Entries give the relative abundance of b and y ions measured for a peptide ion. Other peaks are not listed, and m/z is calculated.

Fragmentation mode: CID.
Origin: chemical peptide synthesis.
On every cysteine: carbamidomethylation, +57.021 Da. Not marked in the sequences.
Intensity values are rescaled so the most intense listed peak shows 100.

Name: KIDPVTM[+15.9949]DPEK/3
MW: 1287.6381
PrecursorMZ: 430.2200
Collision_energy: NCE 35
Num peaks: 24
147.11 3 y1
227.64 3 b4 2+
242.19 3 b2
276.16 1 y2
277.17 40 b5 2+
318.14 5 y5 2+
327.69 19 b6 2+
357.21 14 b3
368.66 59 y6 2+
373.21 22 y3
401.21 4 b7 2+
418.20 25 y7 2+
454.27 60 b4
458.73 7 b8 2+
466.72 5 y8 2+
488.24 10 y4
507.25 7 b9 2+
524.24 7 y9 2+
553.33 34 b5
571.77 14 b10 2+
580.78 1 y10 2+
635.27 18 y5
654.38 1 b6
736.32 100 y6

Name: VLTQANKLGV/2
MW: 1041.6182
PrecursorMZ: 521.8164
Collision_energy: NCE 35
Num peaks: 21
175.11 18 y2
213.16 16 b2
288.19 11 y3
314.21 11 b3
365.22 2 y7 2+
378.22 4 b7 2+
416.29 96 y4
434.77 12 b8 2+
442.27 11 b4
463.28 52 b9 2+
472.28 30 y9 2+
513.30 100 b5
530.33 25 y5
601.37 57 y6
627.35 5 b6
729.43 16 y7
755.44 21 b7
830.47 61 y8
868.53 64 b8
925.55 20 b9
943.56 4 y9

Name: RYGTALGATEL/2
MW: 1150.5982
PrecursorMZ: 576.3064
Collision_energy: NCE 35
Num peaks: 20
261.14 7 y2
320.17 1 b2
360.20 2 b7 2+
362.19 16 y3
377.19 1 b3
395.71 6 b8 2+
433.23 4 y4
446.24 14 b9 2+
478.24 6 b4
490.25 20 y5
510.76 53 b10 2+
549.28 19 b5
603.33 13 y6
662.36 37 b6
674.37 3 y7
719.38 14 b7
790.42 100 b8
832.44 2 y9
891.47 35 b9
1020.51 15 b10

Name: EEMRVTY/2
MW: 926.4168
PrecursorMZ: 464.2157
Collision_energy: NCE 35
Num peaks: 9
182.08 100 y1
259.09 5 b2
283.13 43 y2
373.68 13 b6 2+
382.20 33 y3
538.30 8 y4
645.30 3 b5
669.34 10 y5
746.35 16 b6

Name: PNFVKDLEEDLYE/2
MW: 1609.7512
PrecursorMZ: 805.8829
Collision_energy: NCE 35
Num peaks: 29
311.12 24 y2
359.17 11 b3
424.21 3 y3
458.24 18 b4
536.77 4 b9 2+
539.23 4 y4
577.27 2 y9 2+
586.33 10 b5
594.28 27 b10 2+
626.80 1 y10 2+
650.82 32 b11 2+
668.28 13 y5
700.34 3 y11 2+
701.36 12 b6
732.36 100 b12 2+
757.36 1 y12 2+
797.32 5 y6
814.45 8 b7
910.40 4 y7
943.49 20 b8
1025.43 3 y8
1072.53 19 b9
1153.53 11 y9
1187.56 17 b10
1252.59 7 y10
1300.64 57 b11
1399.66 5 y11
1463.71 3 b12
1513.71 1 y12

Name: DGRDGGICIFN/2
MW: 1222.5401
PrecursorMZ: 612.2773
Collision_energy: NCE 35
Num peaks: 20
280.13 41 y2
329.16 3 b3
393.21 9 y3
416.17 5 b8 2+
444.18 3 b4
472.72 34 b9 2+
501.21 5 b5
526.25 2 y9 2+
546.25 100 b10 2+
553.24 44 y4
554.76 21 y10 2+
558.23 4 b6
666.33 3 y5
671.31 55 b7
723.35 2 y6
780.37 2 y7
831.34 23 b8
895.40 3 y8
944.43 95 b9
1091.49 37 b10

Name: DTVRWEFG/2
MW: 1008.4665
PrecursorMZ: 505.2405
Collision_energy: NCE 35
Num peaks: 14
217.08 4 b2
223.11 26 y2
316.15 3 b3
352.15 1 y3
394.19 4 b6 2+
397.20 2 y6 2+
447.73 3 y7 2+
467.72 100 b7 2+
472.25 10 b4
538.23 7 y4
658.33 7 b5
694.33 11 y5
787.37 60 b6
793.40 12 y6

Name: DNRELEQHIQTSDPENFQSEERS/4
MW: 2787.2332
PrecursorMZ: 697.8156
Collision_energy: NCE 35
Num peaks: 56
258.11 2 b4 2+
262.15 4 y2
314.66 2 b5 2+
341.49 9 b8 3+
368.17 5 y6 2+
386.18 2 b3
391.19 9 y3
421.87 3 b10 3+
441.70 15 y7 2+
443.21 4 b7 2+
455.56 2 b11 3+
484.57 3 b12 3+
498.72 7 y8 2+
511.74 2 b8 2+
515.22 1 b4
520.24 16 y4
555.26 12 b14 3+
563.24 1 y9 2+
568.28 11 b9 2+
598.27 10 b15 3+
607.27 58 y5
611.77 11 y10 2+
628.30 8 b5
632.31 8 b10 2+
635.29 5 y16 3+
636.29 43 b16 3+
669.28 12 y11 2+
677.97 9 y17 3+
682.83 14 b11 2+
685.31 40 b17 3+
712.80 1 y12 2+
726.35 7 b12 2+
728.00 18 b18 3+
735.33 28 y6
757.35 39 b6
758.68 4 y19 3+
763.32 2 y13 2+
783.86 95 b13 2+
800.02 5 b20 3+
801.69 5 y20 3+
827.35 5 y14 2+
832.39 11 b14 2+
843.04 10 b21 3+
853.73 5 y21 3+
882.40 11 y7
883.90 7 y15 2+
885.41 3 b7
891.74 3 y22 3+
895.07 16 b22 3+
896.91 78 b15 2+
953.93 100 b16 2+
996.44 8 y8
1027.46 21 b17 2+
1091.49 3 b18 2+
1135.01 2 b19 2+
1135.55 2 b9

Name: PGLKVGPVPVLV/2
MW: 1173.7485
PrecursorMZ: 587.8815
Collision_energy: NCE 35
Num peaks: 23
231.17 10 y2
268.17 3 b3
325.21 2 b7 2+
374.74 2 b8 2+
396.26 7 b4
423.27 16 b9 2+
427.29 45 y4
472.80 57 b10 2+
495.33 6 b5
529.34 100 b11 2+
539.36 1 y11 2+
552.35 5 b6
623.41 2 y6
649.40 2 b7
680.43 5 y7
748.47 94 b8
779.50 4 y8
845.52 2 b9
907.60 3 y9
944.59 27 b10
1020.68 2 y10
1057.68 1 b11
1077.70 1 y11

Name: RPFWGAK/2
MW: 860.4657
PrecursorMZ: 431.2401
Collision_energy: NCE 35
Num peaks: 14
147.11 20 y1
218.15 6 y2
254.16 14 b2
275.17 12 y3
322.67 3 b5 2+
353.19 3 y6 2+
358.19 4 b6 2+
401.23 32 b3
461.25 9 y4
587.31 15 b4
608.32 10 y5
644.33 28 b5
705.37 23 y6
715.37 100 b6